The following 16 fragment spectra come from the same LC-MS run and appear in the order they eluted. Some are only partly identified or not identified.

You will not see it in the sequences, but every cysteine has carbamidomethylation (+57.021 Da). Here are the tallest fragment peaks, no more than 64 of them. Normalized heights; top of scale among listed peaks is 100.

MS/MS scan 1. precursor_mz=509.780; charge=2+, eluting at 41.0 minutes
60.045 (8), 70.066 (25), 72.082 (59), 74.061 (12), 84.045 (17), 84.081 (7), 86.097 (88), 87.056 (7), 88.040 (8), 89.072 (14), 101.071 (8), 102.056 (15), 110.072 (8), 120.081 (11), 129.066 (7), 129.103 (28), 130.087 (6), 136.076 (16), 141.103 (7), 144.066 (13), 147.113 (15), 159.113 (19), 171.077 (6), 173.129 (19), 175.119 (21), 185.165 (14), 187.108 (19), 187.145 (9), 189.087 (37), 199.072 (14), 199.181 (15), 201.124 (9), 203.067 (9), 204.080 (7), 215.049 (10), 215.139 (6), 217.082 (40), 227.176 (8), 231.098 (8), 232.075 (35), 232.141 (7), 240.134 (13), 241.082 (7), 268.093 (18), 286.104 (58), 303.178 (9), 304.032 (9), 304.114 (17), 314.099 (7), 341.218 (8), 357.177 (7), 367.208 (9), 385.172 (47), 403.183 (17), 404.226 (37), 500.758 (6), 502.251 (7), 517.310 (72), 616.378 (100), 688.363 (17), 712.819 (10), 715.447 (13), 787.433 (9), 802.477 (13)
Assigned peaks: imm(S) 60.045; imm(V) 72.082; imm(T) 74.061; imm(Q-NH3) 84.045; imm(L/I) 86.097; a1 88.040; imm(Q) 101.071; internal SV-CO 159.113; y1 175.119; internal SV 187.108; internal IT-CO 187.145; a2 189.087; b2-H2O 199.072; internal IT 215.139; b2 217.082; b3-H2O 286.104; y2 303.178; b3 304.114; b4-H2O 385.172; b4 403.183; y3 404.226; b5 502.251; y4 517.310; y5 616.378; y6 715.447; y7 802.477
Ranking: {"DTSVVITQR": "99%"}
Elemental formula: C42H75N13O16
Stretches of unproven order: D1-T2

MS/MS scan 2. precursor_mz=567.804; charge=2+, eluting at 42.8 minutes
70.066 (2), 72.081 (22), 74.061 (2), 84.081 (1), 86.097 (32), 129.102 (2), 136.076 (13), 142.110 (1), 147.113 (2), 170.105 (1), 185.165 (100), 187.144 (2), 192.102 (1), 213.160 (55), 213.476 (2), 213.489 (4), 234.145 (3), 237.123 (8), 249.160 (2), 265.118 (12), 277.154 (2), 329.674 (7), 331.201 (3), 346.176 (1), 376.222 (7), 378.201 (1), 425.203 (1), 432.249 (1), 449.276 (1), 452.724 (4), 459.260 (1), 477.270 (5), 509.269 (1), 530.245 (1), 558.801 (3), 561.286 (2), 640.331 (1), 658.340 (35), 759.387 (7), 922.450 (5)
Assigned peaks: imm(P) 70.066; imm(V) 72.081; imm(T) 74.061; imm(K-NH3) 84.081; imm(L/I) 86.097; y1-H2O 129.102; imm(Y) 136.076; y1 147.113; a2 185.165; b2 213.160; y2 234.145; internal YT-CO 237.123; internal IY-CO 249.160; internal YT 265.118; internal IY 277.154; y6 2+ 329.674; b3 376.222; internal IYT 378.201; internal PPTE 425.203; a4 449.276; y8-H2O 2+ 452.724; b4-H2O 459.260; b4 477.270; y9-H2O 2+ 509.269; precursor-H2O 2+ 558.801; y5 561.286; y6-H2O 640.331; y6 658.340; y7 759.387; y8 922.450
Ranking: {"VIYTPPTESK": "99%"}
Elemental formula: C52H83N11O17
Stretches of unproven order: V1-I2, P6-E8

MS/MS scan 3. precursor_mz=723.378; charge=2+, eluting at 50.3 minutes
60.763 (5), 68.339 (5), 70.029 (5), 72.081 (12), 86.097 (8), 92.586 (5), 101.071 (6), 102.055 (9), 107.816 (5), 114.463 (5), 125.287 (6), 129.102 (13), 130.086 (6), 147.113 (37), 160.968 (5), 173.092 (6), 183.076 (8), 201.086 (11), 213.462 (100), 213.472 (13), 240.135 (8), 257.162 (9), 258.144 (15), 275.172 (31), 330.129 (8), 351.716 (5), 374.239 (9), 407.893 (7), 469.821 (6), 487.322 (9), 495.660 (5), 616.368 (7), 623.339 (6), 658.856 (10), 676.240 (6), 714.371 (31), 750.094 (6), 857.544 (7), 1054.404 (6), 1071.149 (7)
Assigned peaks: imm(V) 72.081; imm(L/I) 86.097; imm(Q) 101.071; a1 102.055; y1-H2O 129.102; y1-NH3 130.086; y1 147.113; a2 173.092; b2-H2O 183.076; b2 201.086; y2-H2O 257.162; y2-NH3 258.144; y2 275.172; b3 330.129; y3 374.239; y4 487.322; y5 616.368; y11 2+ 623.339; y12 2+ 658.856; precursor-H2O 2+ 714.371; y7 857.544
Ranking: {"EAEGSDLKELVQK": "99%"}
Elemental formula: C61H104N16O24
Stretches of unproven order: G4-D6, L7-K8

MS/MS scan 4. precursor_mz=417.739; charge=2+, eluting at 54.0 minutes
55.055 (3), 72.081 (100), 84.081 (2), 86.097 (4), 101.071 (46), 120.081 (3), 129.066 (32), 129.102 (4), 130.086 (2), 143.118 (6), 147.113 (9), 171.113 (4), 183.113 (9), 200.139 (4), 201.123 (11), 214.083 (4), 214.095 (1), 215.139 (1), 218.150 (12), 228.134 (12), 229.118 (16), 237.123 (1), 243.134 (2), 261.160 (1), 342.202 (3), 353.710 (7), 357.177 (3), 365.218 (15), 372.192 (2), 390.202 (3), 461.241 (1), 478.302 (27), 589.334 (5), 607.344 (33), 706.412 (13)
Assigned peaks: imm(V) 72.081; imm(K-NH3) 84.081; imm(L/I) 86.097; a2 101.071; imm(F) 120.081; b2 129.066; y1-H2O 129.102; y1-NH3 130.086; internal AV-CO 143.118; y1 147.113; internal AV 171.113; a3 200.139; y2-NH3 201.123; internal EI-CO 215.139; y2 218.150; b3 228.134; internal VE 229.118; internal EI 243.134; internal IF 261.160; internal VEI 342.202; y6 2+ 353.710; b4 357.177; y3 365.218; internal EIF-H2O 372.192; internal EIF 390.202; internal EIFA 461.241; y4 478.302; y5-H2O 589.334; y5 607.344; y6 706.412
Ranking: {"GAVEIFAK": "99%"}
Elemental formula: C39H63N9O11
Stretches of unproven order: G1-A2

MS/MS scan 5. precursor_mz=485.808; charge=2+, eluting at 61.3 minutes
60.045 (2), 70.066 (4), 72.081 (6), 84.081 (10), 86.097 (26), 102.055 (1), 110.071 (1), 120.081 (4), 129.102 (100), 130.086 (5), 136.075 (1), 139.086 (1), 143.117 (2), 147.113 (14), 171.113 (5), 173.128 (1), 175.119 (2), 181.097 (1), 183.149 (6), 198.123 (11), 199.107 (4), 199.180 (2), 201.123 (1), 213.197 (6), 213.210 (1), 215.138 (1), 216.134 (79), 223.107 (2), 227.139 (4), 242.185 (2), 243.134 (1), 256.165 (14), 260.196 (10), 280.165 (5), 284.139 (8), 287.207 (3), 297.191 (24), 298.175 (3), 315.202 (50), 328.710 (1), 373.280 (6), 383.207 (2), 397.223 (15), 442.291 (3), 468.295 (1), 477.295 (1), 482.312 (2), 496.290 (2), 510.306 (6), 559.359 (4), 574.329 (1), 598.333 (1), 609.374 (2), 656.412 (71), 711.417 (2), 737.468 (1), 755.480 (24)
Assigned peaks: a1 60.045; imm(P) 70.066; imm(V) 72.081; imm(K-NH3) 84.081; imm(L/I) 86.097; y1-H2O 129.102; y1-NH3 130.086; y1 147.113; b2-H2O 198.123; b2-NH3 199.107; b2 216.134; y2-H2O 242.185; y2 260.196; internal PW 284.139; a3 287.207; b3-H2O 297.191; b3-NH3 298.175; b3 315.202; y5 2+ 328.710; y3 373.280; internal VPW 383.207; internal PWI 397.223; y7 2+ 442.291; precursor-NH3 2+ 477.295; internal VPWI 496.290; internal PWIL 510.306; y4 559.359; b5 598.333; y5 656.412; b6 711.417; y6 755.480
Ranking: {"SKVPWILK": "99%"}
Elemental formula: C48H79N11O10
Stretches of unproven order: none

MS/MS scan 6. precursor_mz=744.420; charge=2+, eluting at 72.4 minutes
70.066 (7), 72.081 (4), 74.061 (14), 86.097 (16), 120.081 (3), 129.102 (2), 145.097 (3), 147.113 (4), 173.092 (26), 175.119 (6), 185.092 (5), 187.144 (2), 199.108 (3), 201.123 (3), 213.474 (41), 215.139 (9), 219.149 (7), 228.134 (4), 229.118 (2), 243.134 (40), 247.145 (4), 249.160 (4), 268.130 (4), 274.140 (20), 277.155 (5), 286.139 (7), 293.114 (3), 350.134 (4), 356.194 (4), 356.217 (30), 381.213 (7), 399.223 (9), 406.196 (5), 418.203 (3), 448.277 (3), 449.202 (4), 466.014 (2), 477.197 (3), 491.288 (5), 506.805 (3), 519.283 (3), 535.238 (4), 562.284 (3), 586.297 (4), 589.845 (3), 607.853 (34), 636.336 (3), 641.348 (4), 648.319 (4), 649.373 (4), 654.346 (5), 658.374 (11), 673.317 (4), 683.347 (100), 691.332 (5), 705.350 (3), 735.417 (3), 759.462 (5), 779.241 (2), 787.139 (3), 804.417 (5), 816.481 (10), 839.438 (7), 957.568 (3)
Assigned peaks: imm(P) 70.066; a1 74.061; imm(L/I) 86.097; y1-H2O 129.102; a2 145.097; y1 147.113; b2 173.092; internal TPS-H2O 268.130; b3 274.140; internal TPS 286.139; internal PSTI 399.223; y4 448.277; y10-H2O 2+ 506.805; y12 2+ 607.853; y13-H2O 2+ 649.373; b7-H2O 654.346; y13 2+ 658.374; precursor-H2O 2+ 735.417; y7 759.462; y8 816.481
Ranking: {"TATPSTIGPLTTSIK": "90%"}
Elemental formula: C65H114N16O23
Stretches of unproven order: T1-A2, P4-I7, P9-T11, T12-I14
Another precursor seems to contribute: LELYEGVPPAQDR/2 at m/z 743.88, with y1 175.119; b2 243.134; b3 356.217; y3 418.203; b4 519.283; y5 586.297; b5 648.319; y6 683.347; b6 705.350; b7 804.417; y8 839.438

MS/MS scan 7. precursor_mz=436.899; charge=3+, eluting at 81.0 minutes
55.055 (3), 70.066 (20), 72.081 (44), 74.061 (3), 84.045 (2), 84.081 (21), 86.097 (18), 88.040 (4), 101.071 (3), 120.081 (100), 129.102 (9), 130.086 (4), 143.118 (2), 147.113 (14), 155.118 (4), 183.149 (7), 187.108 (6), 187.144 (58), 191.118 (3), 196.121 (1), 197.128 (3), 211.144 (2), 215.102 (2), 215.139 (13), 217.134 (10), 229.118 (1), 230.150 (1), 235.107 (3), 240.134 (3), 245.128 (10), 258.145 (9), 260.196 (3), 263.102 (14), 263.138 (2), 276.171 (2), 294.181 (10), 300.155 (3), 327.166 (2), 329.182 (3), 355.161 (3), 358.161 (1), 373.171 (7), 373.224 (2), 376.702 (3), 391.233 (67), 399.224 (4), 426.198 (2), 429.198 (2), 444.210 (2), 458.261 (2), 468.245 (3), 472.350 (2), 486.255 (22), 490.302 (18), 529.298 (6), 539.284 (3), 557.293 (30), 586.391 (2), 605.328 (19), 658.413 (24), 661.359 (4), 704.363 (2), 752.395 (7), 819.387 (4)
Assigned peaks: imm(P) 70.066; imm(V) 72.081; y1 2+ 74.061; imm(E-H2O) 84.045; imm(K-NH3) 84.081; imm(L/I) 86.097; imm(D) 88.040; imm(F) 120.081; y1-H2O 129.102; y1-NH3 130.086; y1 147.113; internal DV-CO 187.108; y3 2+ 196.121; internal VP 197.128; internal DV 215.102; internal PF-CO 217.134; internal DL 229.118; a2 230.150; internal FD-CO 235.107; b2-H2O 240.134; internal PF 245.128; b2 258.145; internal FD 263.102; y2-H2O 276.171; y2 294.181; internal DLA 300.155; b3-H2O 355.161; internal EDL 358.161; b3 373.171; y3-H2O 373.224; y6 2+ 376.702; y3 391.233; internal EDLA 429.198; a4 458.261; b4-H2O 468.245; b4 486.255; y4 490.302; a5 529.298; b5-H2O 539.284; b5 557.293; y5 605.328; b6 704.363; y6 752.395; b7 819.387
Ranking: {"KEDLAFDVPFK": "99%"}
Elemental formula: C62H93N13O18
Stretches of unproven order: K1-E2

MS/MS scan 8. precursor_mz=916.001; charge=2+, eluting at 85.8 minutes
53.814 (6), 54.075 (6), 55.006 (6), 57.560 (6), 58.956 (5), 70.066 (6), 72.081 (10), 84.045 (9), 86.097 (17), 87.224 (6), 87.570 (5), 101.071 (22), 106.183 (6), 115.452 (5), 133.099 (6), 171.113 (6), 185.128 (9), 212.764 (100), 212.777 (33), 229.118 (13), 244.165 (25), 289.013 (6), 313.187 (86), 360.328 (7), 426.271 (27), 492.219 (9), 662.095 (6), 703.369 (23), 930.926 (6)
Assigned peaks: imm(P) 70.066; imm(V) 72.081; imm(Q-NH3) 84.045; imm(L/I) 86.097; imm(Q) 101.071; b2 185.128; y2 244.165; b3 313.187; b4 426.271; y14 2+ 703.369
Ranking: {"ALQLPPSLPPSGVSQDPK": "60%", "anything else": "40%"}

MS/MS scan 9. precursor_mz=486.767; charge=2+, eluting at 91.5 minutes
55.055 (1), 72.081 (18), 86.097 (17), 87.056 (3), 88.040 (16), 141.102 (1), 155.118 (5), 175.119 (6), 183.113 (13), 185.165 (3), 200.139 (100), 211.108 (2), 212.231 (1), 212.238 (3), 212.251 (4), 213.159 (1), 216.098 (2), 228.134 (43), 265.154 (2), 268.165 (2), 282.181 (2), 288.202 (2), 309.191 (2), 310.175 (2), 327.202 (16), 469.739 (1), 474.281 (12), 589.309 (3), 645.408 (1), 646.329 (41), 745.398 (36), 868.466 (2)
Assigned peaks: imm(V) 72.081; imm(L/I) 86.097; a1 87.056; imm(D) 88.040; y1 175.119; internal LV-CO 185.165; a2 200.139; b2-NH3 211.108; internal LV 213.159; b2 228.134; y2 288.202; b3-H2O 309.191; b3-NH3 310.175; b3 327.202; y3 474.281; y4 589.309; y5 646.329; y6 745.398
Ranking: {"NLVGDWLR": "99%"}
Elemental formula: C44H69N13O12
Stretches of unproven order: N1-L2

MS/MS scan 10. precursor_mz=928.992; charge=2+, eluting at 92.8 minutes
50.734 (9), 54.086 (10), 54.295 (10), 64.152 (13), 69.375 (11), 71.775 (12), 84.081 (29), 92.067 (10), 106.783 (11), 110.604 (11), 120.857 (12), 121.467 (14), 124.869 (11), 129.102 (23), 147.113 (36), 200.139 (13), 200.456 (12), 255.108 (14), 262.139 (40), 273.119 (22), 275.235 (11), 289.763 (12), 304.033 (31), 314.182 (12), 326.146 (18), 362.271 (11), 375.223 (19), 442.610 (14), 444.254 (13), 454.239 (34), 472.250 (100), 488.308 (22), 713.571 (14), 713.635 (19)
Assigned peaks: imm(K-NH3) 84.081; y1-H2O 129.102; y1 147.113; b2 200.139; internal ANS-H2O 255.108; y2 262.139; internal ANS 273.119; b3 314.182; y3 375.223; a5 444.254; b5-H2O 454.239; b5 472.250; y4 488.308
Ranking: {"KANSAPAEFQPLDLLDK": "90%"}
Elemental formula: C83H133N21O27
Stretches of unproven order: K1-A2, S4-A5, P6-D13

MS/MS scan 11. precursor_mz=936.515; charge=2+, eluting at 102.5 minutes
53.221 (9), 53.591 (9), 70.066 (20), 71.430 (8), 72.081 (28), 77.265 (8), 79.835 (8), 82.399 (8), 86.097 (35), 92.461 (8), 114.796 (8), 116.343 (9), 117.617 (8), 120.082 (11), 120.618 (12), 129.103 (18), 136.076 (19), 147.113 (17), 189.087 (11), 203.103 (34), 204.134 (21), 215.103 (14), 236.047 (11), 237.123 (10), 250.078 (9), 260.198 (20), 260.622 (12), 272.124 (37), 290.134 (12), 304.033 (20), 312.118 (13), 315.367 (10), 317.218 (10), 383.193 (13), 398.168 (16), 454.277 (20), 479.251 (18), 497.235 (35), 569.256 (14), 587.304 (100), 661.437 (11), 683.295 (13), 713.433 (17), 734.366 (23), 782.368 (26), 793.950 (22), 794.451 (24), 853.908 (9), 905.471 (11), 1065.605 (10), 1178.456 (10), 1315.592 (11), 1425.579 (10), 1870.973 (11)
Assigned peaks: imm(P) 70.066; imm(V) 72.081; imm(L/I) 86.097; y1-H2O 129.103; y1 147.113; y2 204.134; b2 215.103; y3 317.218; b4 383.193; internal PEGN 398.168; y4 454.277; internal PEGNV 497.235; b6 569.256; b7 683.295; b8 782.368; y15 2+ 793.950; y15 2+ iso1 794.451
Ranking: {"VDAPEGNVPVIDLVHLGK": "99%"}
Elemental formula: C84H138N22O26
Stretches of unproven order: V1-D2, E5-G6, P9-V14

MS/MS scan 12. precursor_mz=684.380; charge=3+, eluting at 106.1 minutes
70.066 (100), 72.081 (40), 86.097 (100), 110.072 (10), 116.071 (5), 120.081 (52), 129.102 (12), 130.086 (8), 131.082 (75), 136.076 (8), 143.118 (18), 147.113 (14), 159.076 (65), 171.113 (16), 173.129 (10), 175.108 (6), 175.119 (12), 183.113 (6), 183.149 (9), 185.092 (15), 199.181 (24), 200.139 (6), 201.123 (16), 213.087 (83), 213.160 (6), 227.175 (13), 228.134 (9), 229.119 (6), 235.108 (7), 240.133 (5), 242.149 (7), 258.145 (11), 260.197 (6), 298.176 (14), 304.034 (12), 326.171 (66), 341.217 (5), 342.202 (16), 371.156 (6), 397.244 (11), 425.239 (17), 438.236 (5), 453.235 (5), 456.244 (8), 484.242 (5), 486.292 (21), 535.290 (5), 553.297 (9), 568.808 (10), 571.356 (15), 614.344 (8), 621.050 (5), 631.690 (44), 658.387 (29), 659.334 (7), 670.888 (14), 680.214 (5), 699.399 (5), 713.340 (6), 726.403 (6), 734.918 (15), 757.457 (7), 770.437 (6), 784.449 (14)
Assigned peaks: imm(P) 70.066; imm(V) 72.081; imm(L/I) 86.097; imm(H) 110.072; a2 131.082; imm(Y) 136.076; internal GL-CO 143.118; b2 159.076; internal GL 171.113; internal SL-CO 173.129; y1 175.119; internal SL-H2O 183.113; internal SP 185.092; internal SL 201.123; internal PD 213.087; internal IV 213.160; a3 228.134; internal DI 229.119; internal QL 242.149; internal PSL 298.176; internal PDI 326.171; internal IVQ 341.217; b4 371.156; internal PSLV 397.244; internal PDIV 425.239; a5 456.244; b5 484.242; internal PDIVQ 553.297; y5 571.356; y11 2+ 614.344; y17 3+ 631.690; y6 658.387; y12 2+ 670.888; y13-NH3 2+ 726.403; y13 2+ 734.918; y7 757.457; y14 2+ 784.449
Ranking: {"SAPDIVQLYGLHVSPSLVR": "99%"}
Elemental formula: C93H151N25O27
Stretches of unproven order: S1-A2, P3-D4, Y9-H12, P15-V18

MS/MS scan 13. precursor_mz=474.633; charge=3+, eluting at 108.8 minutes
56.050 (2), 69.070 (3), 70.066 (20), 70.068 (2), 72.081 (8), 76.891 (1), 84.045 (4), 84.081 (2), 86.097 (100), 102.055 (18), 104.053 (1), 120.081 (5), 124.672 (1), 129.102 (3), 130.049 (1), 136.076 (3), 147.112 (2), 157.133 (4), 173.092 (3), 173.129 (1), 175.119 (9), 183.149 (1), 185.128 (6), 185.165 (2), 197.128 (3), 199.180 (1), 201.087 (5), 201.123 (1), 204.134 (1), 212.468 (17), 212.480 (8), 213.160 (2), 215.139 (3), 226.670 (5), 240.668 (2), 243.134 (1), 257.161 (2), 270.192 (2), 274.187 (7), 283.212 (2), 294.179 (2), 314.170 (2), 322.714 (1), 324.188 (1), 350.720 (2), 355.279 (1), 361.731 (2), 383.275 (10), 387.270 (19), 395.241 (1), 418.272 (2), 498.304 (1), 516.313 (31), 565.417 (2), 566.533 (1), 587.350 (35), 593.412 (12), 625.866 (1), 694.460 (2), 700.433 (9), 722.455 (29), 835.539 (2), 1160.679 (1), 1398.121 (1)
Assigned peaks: imm(P) 70.066; imm(V) 72.081; imm(E-H2O) 84.045; imm(L/I) 86.097; imm(E) 102.055; internal IA-CO 157.133; internal AE-CO 173.092; y1 175.119; internal IA 185.128; internal IV-CO 185.165; internal AE 201.087; internal IV 213.160; internal LE-CO 215.139; b4 2+ 240.668; internal LE 243.134; y2-NH3 257.161; b2 270.192; y2 274.187; y5 2+ 294.179; internal EIA 314.170; y6 2+ 350.720; a3 355.279; b6 2+ 361.731; b3 383.275; y3 387.270; b7 2+ 418.272; y4-H2O 498.304; y4 516.313; a5 565.417; y5 587.350; b5 593.412; a6 694.460; y6 700.433; b6 722.455; b7 835.539
Ranking: {"LRLPLEIAEIVR": "99%"}
Elemental formula: C65H116N18O17
Stretches of unproven order: L1-R2

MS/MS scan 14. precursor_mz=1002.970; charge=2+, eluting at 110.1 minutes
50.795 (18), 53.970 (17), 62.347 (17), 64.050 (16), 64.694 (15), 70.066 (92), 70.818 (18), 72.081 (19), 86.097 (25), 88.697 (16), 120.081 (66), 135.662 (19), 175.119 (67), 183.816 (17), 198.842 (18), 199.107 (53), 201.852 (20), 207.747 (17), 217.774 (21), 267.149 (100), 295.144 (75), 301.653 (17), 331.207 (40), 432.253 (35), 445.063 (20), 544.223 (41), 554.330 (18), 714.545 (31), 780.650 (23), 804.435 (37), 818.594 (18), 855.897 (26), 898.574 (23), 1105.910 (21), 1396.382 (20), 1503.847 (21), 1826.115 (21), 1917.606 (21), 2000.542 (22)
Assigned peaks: imm(P) 70.066; imm(V) 72.081; imm(F) 120.081; y1 175.119; internal PT 199.107; a2 267.149; b2 295.144; y3 331.207; y4 432.253; internal PTSEE 544.223; y7 804.435; y15 2+ 855.897
Ranking: {"FFPTSEEFESPFQTGVR": "90%"}
Elemental formula: C93H129N21O29
Stretches of unproven order: P3-S10, P11-Q13, G15-V16

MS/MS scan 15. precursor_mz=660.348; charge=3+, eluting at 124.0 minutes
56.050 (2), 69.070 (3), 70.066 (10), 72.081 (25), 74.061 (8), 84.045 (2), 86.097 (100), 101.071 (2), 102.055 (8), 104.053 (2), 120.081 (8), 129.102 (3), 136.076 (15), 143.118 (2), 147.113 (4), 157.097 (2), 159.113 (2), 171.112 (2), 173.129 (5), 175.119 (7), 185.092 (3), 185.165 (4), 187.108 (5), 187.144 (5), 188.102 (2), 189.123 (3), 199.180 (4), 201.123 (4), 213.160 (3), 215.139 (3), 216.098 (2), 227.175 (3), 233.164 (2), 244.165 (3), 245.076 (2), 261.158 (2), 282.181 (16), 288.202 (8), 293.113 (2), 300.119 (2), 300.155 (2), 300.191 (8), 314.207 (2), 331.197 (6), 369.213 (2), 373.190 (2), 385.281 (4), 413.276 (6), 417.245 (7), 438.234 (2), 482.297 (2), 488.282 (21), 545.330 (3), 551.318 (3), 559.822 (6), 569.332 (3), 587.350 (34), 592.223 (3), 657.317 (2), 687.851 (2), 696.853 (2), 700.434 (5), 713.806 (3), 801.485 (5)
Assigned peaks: imm(P) 70.066; imm(V) 72.081; imm(T) 74.061; imm(E-H2O) 84.045; imm(L/I) 86.097; imm(E) 102.055; imm(Y) 136.076; internal VA-CO 143.118; internal SP-CO 157.097; a2 159.113; internal VA 171.112; internal SI-CO 173.129; y1 175.119; internal SP 185.092; internal IV-CO 185.165; b2 187.108; internal TI-CO 187.144; internal II-CO 199.180; internal SI 201.123; internal IV 213.160; internal TI 215.139; internal II 227.175; b3-H2O 282.181; y2 288.202; internal YE 293.113; internal PSD 300.119; internal VAE 300.155; b3 300.191; internal SII 314.207; a4 385.281; b4 413.276; y3 417.245; b5-H2O 482.297; y4 488.282; b6-H2O 569.332; internal PSDYE 592.223; y12-H2O 2+ 687.851; y12 2+ 696.853; y6 700.434; y7 801.485
Ranking: {"VSIISSPSDYETIVAELR": "99%"}
Elemental formula: C87H143N21O31
Stretches of unproven order: V1-S2, P7-E11, I13-V14

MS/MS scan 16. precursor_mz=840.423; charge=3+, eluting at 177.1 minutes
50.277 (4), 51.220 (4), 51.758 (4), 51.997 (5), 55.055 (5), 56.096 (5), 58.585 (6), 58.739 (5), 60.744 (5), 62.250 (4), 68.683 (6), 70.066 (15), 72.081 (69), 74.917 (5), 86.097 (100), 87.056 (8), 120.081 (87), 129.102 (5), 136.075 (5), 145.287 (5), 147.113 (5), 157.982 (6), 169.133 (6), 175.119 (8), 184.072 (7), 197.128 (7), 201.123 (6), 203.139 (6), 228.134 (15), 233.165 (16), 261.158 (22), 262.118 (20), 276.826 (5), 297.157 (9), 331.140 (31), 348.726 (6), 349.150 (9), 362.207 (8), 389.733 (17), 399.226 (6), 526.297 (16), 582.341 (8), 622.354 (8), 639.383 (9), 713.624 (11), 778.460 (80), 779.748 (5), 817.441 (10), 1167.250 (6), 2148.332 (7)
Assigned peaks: imm(P) 70.066; imm(V) 72.081; imm(L/I) 86.097; imm(N) 87.056; imm(F) 120.081; internal PV-CO 169.133; y1 175.119; internal PV 197.128; internal SI 201.123; a2 233.165; b2 261.158; internal FN 262.118; internal FNS-H2O 331.140; internal FNS 349.150; b3 362.207; y6 2+ 389.733; y4 582.341; y6 778.460
Ranking: {"IFTEEGNQDFVFNSIPVFFIR": "90%"}
Elemental formula: C120H171N27O33
Stretches of unproven order: I1-F2, E4-I15, P16-V17, F18-I20

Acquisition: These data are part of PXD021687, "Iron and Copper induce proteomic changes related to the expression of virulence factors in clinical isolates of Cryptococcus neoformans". The origin of the sample is Cryptococcus neoformans VNI. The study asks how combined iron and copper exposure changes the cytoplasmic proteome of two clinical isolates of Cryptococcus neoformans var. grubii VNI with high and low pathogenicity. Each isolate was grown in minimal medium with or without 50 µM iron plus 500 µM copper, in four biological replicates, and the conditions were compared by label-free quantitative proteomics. Cells were broken by bead beating in lysis buffer and the cytoplasmic extract was cleaned on a concentrator gel. Proteins were reduced, alkylated and digested in-gel with trypsin. Label-free nanoLC-MS/MS was run on an EASY-nLC1000 with a Q Exactive HF. Sample details: strain: clinical isolate 2807 (VNI); material: cytoplasmic protein extract of yeast cells; medium: minimal medium. enzyme=trypsin. Acquired on Q Exactive HF.